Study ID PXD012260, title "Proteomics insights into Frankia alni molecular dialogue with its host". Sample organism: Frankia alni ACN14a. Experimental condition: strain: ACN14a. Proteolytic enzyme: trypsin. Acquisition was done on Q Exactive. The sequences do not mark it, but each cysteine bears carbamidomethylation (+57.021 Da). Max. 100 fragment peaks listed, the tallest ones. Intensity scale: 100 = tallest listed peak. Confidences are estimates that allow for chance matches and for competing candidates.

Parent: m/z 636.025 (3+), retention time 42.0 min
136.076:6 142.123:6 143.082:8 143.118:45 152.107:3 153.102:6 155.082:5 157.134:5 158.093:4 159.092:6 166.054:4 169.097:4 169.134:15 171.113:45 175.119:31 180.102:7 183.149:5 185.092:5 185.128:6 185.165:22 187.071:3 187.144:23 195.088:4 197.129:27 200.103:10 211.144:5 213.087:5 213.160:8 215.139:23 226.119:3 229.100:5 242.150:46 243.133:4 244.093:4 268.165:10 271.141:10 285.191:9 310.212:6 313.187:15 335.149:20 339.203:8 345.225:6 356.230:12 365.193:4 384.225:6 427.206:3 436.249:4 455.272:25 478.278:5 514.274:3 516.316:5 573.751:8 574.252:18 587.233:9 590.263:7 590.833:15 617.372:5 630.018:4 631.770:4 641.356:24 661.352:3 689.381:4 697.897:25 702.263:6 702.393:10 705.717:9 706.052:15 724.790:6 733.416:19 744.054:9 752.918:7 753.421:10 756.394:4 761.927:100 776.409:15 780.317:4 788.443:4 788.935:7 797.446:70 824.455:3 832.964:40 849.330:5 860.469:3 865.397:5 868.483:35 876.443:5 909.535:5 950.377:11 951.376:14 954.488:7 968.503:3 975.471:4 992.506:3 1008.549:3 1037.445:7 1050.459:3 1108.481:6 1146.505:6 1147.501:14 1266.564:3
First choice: GLAAAGALTGVDVLHAGTRR (99%)
Modified residues: none
Chemical formula: C81H140N28O25
Monoisotopic mass: 1905.0544 Da
Protein match: Phosphoribosylamine--glycine ligase (purD, Q0RBA0)
Location: 339-358
Taxon: Frankia alni
Order taken from the database: G1-L2, G10-D12, V13-R19
Peak assignments:
143.082: internal AA
143.118: a2
153.102: b2-H2O
157.134: internal LA-CO
158.093: y1-NH3
171.113: b2
175.119: y1
185.128: internal LA
185.165: internal VL-CO
200.103: internal AAG
213.160: internal VL
242.150: b3
271.141: internal AAAG
285.191: a4
313.187: b4
356.230: a5
384.225: b5
455.272: y8++
590.833: y11++
630.018: prec-H2O+++
641.356: y12++
689.381: y13-NH3++
697.897: y13++
733.416: y14++
752.918: y15-H2O++
753.421: y15-H2O++ iso1
761.927: y15++
788.935: y16-NH3++
797.446: y16++
824.455: y17-NH3++
832.964: y17++
868.483: y18++
909.535: y8
Likely co-fragmented peptide: LTLEGEDPVTFDHDCR (3+, m/z 635.29): b2 215.139, y2 335.149, y4 587.233, y5 702.263, y6 849.330, y7 950.377, y9 1146.505